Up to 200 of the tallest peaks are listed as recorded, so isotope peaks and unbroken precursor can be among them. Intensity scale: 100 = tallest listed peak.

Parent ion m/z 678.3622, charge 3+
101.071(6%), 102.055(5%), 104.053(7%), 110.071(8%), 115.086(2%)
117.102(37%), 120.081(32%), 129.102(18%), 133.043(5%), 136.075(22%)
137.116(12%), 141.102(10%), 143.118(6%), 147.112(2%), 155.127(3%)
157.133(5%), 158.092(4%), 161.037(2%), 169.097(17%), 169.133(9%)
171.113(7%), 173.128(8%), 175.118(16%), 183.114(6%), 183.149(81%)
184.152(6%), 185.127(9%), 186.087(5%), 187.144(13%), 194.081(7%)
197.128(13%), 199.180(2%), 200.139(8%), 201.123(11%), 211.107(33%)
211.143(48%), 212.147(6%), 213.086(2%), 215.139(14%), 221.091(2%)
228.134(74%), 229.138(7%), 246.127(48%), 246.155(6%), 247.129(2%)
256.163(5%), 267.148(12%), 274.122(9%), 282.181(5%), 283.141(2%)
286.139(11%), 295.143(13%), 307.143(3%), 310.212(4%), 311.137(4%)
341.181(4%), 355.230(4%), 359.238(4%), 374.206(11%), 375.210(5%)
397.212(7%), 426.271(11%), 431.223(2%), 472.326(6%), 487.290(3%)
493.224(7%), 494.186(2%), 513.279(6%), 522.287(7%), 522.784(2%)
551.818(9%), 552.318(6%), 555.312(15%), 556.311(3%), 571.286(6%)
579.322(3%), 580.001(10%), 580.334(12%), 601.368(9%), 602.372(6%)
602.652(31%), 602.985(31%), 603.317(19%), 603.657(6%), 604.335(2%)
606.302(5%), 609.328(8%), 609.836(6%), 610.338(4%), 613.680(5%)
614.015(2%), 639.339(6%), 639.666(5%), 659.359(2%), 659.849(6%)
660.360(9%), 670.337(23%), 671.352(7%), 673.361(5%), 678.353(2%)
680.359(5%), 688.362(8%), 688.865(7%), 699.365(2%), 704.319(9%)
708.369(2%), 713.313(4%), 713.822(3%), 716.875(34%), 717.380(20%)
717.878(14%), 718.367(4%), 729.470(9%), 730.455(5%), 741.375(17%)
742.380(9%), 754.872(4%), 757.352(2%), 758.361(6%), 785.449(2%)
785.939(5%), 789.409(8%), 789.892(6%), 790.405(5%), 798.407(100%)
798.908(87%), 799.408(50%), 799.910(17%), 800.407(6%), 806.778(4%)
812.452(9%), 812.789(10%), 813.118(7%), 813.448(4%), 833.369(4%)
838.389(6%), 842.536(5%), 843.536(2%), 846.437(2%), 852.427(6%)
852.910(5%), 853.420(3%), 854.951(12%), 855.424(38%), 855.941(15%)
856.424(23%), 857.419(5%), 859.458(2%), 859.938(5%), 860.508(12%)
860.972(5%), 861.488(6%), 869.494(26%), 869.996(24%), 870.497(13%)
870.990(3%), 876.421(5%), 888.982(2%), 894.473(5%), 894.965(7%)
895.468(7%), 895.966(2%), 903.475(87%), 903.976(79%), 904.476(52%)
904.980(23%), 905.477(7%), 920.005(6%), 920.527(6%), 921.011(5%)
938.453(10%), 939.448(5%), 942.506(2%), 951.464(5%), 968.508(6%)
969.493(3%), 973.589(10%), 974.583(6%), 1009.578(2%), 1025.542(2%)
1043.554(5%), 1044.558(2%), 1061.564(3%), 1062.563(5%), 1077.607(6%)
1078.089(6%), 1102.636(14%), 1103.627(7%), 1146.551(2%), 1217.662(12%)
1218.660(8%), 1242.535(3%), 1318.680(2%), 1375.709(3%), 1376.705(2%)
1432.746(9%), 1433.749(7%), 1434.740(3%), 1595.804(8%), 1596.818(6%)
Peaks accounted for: {"175.118": "y1", "246.155": "y2", "359.238": "y3", "472.326": "y4", "601.368": "y5", "729.470": "y6", "860.508": "y7", "973.589": "y8", "487.290": "y8++", "1102.636": "y9", "551.818": "y9++", "1217.662": "y10", "609.328": "y10++", "1318.680": "y11", "659.849": "y11++", "1375.709": "y12", "688.362": "y12++", "1432.746": "y13", "1595.804": "y14", "798.407": "y14++", "854.951": "y15++", "903.475": "y16++", "602.652": "y16+++", "228.134": "b2", "716.875": "b13++", "894.473": "b16++", "158.092": "y1-NH3", "708.369": "y13-NH3++", "789.409": "y14-H2O++", "789.892": "y14-NH3++", "846.437": "y15-NH3++", "894.965": "y16-NH3++", "211.107": "b2-NH3", "200.139": "a2", "374.206": "int PIY", "101.071": "Imm-Q", "102.055": "Imm-E", "104.053": "Imm-M", "136.075": "Imm-Y", "229.138": "b2 isotope", "375.210": "int PIY isotope", "552.318": "y9++ isotope", "602.372": "y5 isotope", "602.985": "y16+++ isotope", "603.317": "y16+++ 2nd isotope", "603.657": "y16+++ 3rd isotope", "688.865": "y12++ isotope", "717.380": "b13++ isotope", "717.878": "b13++ 2nd isotope", "798.908": "y14++ isotope", "799.408": "y14++ 2nd isotope", "799.910": "y14++ 3rd isotope", "895.468": "y16-NH3++ isotope", "895.966": "y16-NH3++ 2nd isotope", "903.976": "y16++ isotope", "904.476": "y16++ 2nd isotope", "904.980": "y16++ 3rd isotope", "1218.660": "y10 isotope", "1376.705": "y12 isotope", "1433.749": "y13 isotope", "1434.740": "y13 2nd isotope", "1596.818": "y14 isotope"}
Top hit: VQPIYGGTN(deam)EIMKELIAR
Confidence in the match: 0.99
Formula: C90H149N23O28S
Monoisotopic mass: 2032.0663 Da
Mass error: -0.8 ppm
Intensity explained: 49%
Backbone bonds with an ion: 16 of 17
Protein match: Long-chain specific acyl-CoA dehydrogenase, mitochondrial (ACADL, P28330)
Protein positions: 407-424
Neutral mass: 2032.065 Da

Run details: The biological material was derived from Homo sapiens. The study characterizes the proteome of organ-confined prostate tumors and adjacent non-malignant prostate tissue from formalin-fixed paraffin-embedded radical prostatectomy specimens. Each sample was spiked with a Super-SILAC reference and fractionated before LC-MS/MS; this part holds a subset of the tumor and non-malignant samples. FFPE tissue protein extraction, Super-SILAC heavy reference spike-in, FASP digestion, strong anion exchange (SAX) fractionation into six fractions, LC-MS/MS on Q Exactive. The sample: material: prostate tissue (FFPE radical prostatectomy); extract: whole cell protein extract, SAX fractionated; method: Super-SILAC spike-in reference, Q Exactive. Proteolysis was carried out with trypsin. Fragmentation technique: HCD.